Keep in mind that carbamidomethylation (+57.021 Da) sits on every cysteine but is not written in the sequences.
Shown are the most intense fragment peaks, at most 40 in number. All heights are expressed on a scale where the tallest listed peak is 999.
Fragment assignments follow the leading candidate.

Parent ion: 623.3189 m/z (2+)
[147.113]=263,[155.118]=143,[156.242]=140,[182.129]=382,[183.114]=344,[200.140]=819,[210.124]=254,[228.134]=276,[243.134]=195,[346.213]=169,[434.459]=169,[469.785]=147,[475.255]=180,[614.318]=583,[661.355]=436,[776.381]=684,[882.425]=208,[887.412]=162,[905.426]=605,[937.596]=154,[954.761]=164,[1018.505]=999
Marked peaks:
y9 1018.505
a2 200.140
y7 776.381
y8 905.426
p-H2O^2 614.318
y6 661.355
b2 228.134
y1 147.113
b2-H2O 210.124
b8-H2O 882.425
int LE 243.134
y4 475.255
y3 346.213
y8-H2O 887.412
Candidates:
1. QVLEDSVEAQK	0.99
PTMs: none
Formula: C52H88N14O21
Calculated mass: 1244.6248 Da
Matched intensity: 78%
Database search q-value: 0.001
From protein: Spectrin beta chain, non-erythrocytic 5 (BV898_18576, A0A9X6NHU7)
Position in protein: 3066-3076
Order not shown by the fragments: Q1-V2, S6-V7, A9-Q10

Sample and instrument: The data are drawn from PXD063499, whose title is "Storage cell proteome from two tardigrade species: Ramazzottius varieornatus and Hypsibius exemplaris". Species listed for the study: Ramazzottius varieornatus and Hypsibius exemplaris. Sample conditions: material: storage cells; treatment: starved 48 h. Proteolysis: trypsin. For these measurements the instrument was Orbitrap Exploris 480 and fragmentation was done by HCD.